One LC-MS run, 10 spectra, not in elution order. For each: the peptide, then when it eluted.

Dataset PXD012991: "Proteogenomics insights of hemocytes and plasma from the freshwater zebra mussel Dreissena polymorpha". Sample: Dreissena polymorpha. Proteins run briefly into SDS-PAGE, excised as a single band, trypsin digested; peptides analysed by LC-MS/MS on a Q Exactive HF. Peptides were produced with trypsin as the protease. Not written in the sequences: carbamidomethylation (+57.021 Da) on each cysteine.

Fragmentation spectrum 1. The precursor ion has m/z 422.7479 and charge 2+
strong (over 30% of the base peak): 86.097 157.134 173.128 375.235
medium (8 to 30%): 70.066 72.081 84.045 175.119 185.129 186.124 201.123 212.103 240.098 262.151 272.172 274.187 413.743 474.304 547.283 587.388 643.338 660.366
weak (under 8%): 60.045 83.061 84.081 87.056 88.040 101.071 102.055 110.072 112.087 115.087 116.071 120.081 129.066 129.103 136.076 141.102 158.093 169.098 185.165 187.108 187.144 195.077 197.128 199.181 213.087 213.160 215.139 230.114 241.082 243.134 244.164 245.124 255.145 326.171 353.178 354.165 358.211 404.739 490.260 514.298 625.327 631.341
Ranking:
1. QELVLSR [secure, 99%]
Peak assignments:
ion	m/z
imm(S)	60.045
imm(V)	72.081
imm(E-H2O)	84.045
imm(L/I)	86.097
a1	101.071
imm(E)	102.055
imm(R-NH3)	112.087
y1-NH3	158.093
internal LS-CO	173.128
y1	175.119
internal LV-CO	185.165
internal LS	201.123
internal LV	213.160
internal EL-CO	215.139
a2	230.114
b2-H2O	240.098
b2-NH3	241.082
internal EL	243.134
y2-NH3	245.124
y2	262.151
b3-H2O	353.178
b3-NH3	354.165
y3-NH3	358.211
y3	375.235
precursor-H2O++	413.743
y4	474.304
y5	587.388
Recorded at 36.1 min

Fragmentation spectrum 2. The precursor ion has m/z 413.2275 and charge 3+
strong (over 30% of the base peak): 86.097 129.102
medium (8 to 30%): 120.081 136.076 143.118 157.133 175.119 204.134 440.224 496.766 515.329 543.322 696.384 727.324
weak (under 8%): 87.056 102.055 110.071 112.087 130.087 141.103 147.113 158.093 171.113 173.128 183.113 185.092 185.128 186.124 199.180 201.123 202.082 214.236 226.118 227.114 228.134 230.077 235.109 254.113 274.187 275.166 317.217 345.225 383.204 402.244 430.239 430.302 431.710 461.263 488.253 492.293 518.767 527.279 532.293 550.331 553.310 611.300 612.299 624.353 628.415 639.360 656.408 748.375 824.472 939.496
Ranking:
1. AINDKGFFAVR [secure, 99%]
Peak assignments:
ion	m/z
imm(L/I)	86.097
imm(N)	87.056
imm(R-NH3)	112.087
imm(F)	120.081
internal AV-CO	143.118
a2	157.133
y1-NH3	158.093
internal AV	171.113
y1	175.119
b2	185.128
internal KG	186.124
internal ND-CO	202.082
internal IN	228.134
internal ND	230.077
y2	274.187
y3	345.225
y4	492.293
y9-NH3++	518.767
y9++	527.279
y5	639.360
y6	696.384
y7	824.472
y8	939.496
Recorded at 48.0 min

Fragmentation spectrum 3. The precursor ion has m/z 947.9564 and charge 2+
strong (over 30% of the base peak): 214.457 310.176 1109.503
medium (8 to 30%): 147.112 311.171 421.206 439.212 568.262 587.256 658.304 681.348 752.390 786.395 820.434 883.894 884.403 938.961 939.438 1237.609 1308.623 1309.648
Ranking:
1. KAEEEAKNNEALEEYK [secure, 99%]
Peak assignments:
ion	m/z
y1	147.112
y2	310.176
b3-H2O	311.171
y3-H2O	421.206
y3	439.212
y4	568.262
b5	587.256
b6	658.304
y5	681.348
y6	752.390
b7	786.395
y15++	883.894
y15++ 13C	884.403
precursor-H2O++	938.961
precursor-NH3++	939.438
y9	1109.503
y10	1237.609
y11	1308.623
b12-H2O	1309.648
Recorded at 22.0 min

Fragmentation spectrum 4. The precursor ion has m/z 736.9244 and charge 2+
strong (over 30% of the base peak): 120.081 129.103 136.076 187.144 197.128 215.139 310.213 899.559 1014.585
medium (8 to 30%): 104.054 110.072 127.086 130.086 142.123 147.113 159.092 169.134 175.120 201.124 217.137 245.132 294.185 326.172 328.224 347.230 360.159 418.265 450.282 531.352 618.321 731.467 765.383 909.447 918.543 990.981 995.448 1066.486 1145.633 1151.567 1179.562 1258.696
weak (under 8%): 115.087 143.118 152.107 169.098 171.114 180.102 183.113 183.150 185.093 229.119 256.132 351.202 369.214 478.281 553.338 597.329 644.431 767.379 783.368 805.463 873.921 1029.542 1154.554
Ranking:
1. LTLMDPASLLASLK [secure, 99%]
Peak assignments:
ion	m/z
imm(M)	104.054
y1-H2O	129.103
y1-NH3	130.086
y1	147.113
internal PA	169.098
internal SL-H2O	183.113
a2	187.144
b2-H2O	197.128
internal SL	201.124
b2	215.139
internal LM-CO	217.137
internal LM	245.132
internal PAS	256.132
b3-H2O	310.213
b3	328.224
y3	347.230
internal LMD	360.159
internal PASL	369.214
y4	418.265
y9++	450.282
y5	531.352
internal PASLLA	553.338
y6	644.431
y7	731.467
y9	899.559
y10	1014.585
y11	1145.633
Recorded at 88.1 min

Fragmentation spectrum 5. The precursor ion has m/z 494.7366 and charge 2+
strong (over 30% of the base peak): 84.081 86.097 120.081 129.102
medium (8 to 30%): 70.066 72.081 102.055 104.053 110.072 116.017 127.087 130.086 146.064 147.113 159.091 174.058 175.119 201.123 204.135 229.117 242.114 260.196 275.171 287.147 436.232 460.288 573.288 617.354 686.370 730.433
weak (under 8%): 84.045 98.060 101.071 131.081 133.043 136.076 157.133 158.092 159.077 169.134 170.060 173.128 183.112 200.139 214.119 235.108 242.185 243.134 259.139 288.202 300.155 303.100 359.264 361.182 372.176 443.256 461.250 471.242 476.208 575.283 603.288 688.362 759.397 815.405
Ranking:
1. [+42.0106]-MELHNFR [secure, 99%]
Peak assignments:
ion	m/z
imm(E-H2O)	84.045
imm(L/I)	86.097
imm(E)	102.055
imm(M)	104.053
imm(H)	110.072
imm(F)	120.081
a1	146.064
y1-NH3	158.092
b1	174.058
y1	175.119
y4++	287.147
b2	303.100
y3	436.232
y4	573.288
y5	686.370
y6	815.405
Recorded at 51.2 min

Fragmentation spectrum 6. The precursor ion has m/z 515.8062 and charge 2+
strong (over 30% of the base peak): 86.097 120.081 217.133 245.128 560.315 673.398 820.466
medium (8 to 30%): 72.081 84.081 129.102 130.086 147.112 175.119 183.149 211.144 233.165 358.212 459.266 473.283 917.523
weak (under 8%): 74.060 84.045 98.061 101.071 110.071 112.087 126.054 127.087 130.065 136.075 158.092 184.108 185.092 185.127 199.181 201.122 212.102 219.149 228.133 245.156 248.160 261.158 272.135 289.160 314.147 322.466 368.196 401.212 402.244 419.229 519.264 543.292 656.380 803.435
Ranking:
1. IPFLSALNR [secure, 99%]
Peak assignments:
ion	m/z
imm(L/I)	86.097
imm(R-NH3)	112.087
imm(F)	120.081
y1-NH3	158.092
y1	175.119
a2	183.149
internal AL	185.127
internal LS	201.122
b2	211.144
internal PF-CO	217.133
internal LN	228.133
internal FL-CO	233.165
internal PF	245.128
internal FL	261.158
y2-NH3	272.135
y2	289.160
b3	358.212
y3	402.244
internal FLSA	419.229
y8++	459.266
y4	473.283
y5-NH3	543.292
y5	560.315
y6	673.398
y7-NH3	803.435
y7	820.466
y8	917.523
Recorded at 72.8 min

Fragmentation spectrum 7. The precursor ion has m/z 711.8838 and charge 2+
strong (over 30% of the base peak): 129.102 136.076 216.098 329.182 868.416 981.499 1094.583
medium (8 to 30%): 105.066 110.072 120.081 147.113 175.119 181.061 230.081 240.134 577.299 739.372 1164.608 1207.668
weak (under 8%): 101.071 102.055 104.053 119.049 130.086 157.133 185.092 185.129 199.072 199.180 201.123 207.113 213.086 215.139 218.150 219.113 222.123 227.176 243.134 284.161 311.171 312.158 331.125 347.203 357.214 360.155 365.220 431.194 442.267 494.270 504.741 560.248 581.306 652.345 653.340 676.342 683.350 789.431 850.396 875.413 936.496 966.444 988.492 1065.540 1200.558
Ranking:
1. SQIILESASFTAR [secure, 99%]
Peak assignments:
ion	m/z
imm(Q)	101.071
imm(E)	102.055
imm(F)	120.081
y1	175.119
b2-NH3	199.072
internal II-CO	199.180
internal LE-CO	215.139
b2	216.098
internal II	227.176
internal LE	243.134
b3-H2O	311.171
b3-NH3	312.158
b3	329.182
y3	347.203
b4	442.267
y4	494.270
y5	581.306
y6	652.345
y7	739.372
y8	868.416
y9	981.499
y10	1094.583
y11	1207.668
Recorded at 61.1 min

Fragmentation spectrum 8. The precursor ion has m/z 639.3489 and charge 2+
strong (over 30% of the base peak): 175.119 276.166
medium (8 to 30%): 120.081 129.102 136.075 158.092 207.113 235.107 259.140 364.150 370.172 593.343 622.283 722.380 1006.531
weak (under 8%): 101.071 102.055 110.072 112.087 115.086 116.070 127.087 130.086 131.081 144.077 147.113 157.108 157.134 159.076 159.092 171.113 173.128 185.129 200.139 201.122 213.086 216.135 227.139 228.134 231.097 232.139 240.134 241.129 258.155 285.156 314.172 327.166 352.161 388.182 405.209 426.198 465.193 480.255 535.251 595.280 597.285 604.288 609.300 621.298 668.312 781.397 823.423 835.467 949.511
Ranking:
1. SALGNIEIAYAR [secure, 99%]
Peak assignments:
ion	m/z
imm(E)	102.055
imm(R-NH3)	112.087
a2	131.081
imm(Y)	136.075
y1-H2O	157.108
y1-NH3	158.092
b2	159.076
y1	175.119
internal LGN	285.156
internal EIA	314.172
b5-NH3	426.198
y4	480.255
y5	593.343
y6	722.380
b8-NH3	781.397
y7	835.467
y8	949.511
y9	1006.531
Recorded at 61.7 min

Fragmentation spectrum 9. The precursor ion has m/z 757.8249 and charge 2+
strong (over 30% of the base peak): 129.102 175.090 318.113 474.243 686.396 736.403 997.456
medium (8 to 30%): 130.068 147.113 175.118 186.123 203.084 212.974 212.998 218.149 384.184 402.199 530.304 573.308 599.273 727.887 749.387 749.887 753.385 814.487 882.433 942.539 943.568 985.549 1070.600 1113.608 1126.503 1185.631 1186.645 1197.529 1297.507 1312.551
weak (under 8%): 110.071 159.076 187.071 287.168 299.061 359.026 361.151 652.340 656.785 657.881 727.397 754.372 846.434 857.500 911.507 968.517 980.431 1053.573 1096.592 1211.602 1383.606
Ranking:
1. MADAEDETYRDAK [secure, 99%]
Peak assignments:
ion	m/z
y1-H2O	129.102
y1	147.113
a2	175.090
b2	203.084
y2	218.149
b3	318.113
y10++	599.273
y5	652.340
y11++	656.785
y6	753.385
y7	882.433
y8-NH3	980.431
y8	997.456
y9	1126.503
y10	1197.529
b11	1297.507
y11	1312.551
y12	1383.606
Recorded at 22.2 min

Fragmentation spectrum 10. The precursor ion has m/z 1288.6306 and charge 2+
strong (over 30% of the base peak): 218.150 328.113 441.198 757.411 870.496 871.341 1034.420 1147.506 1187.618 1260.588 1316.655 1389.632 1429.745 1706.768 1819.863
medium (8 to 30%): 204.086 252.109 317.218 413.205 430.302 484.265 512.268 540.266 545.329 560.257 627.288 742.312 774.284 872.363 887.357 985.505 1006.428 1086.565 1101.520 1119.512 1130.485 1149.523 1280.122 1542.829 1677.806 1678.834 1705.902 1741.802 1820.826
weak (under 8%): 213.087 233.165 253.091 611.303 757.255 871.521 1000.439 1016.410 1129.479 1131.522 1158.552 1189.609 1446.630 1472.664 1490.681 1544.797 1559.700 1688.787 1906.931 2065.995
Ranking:
1. FINHDDEYILETTDLPDDLVAK [secure, 99%]
Peak assignments:
ion	m/z
internal PD	213.087
y2	218.150
a2	233.165
internal NH	252.109
internal HD	253.091
y3	317.218
internal PDD	328.113
y4	430.302
internal DLPD	441.198
a4	484.265
b4	512.268
internal PDDLV	540.266
y5	545.329
internal PDDLVA	611.303
b5	627.288
b6	742.312
y7	757.411
y8	870.496
a8	1006.428
b8-H2O	1016.410
b8	1034.420
y10	1086.565
y19++	1101.520
a9	1119.512
b9-NH3	1130.485
b9	1147.506
y20++	1158.552
y11	1187.618
b10	1260.588
precursor-NH3++	1280.122
y12	1316.655
b11	1389.632
y13	1429.745
b12-H2O	1472.664
b12	1490.681
y14	1542.829
y15	1705.902
b14	1706.768
Recorded at 76.5 min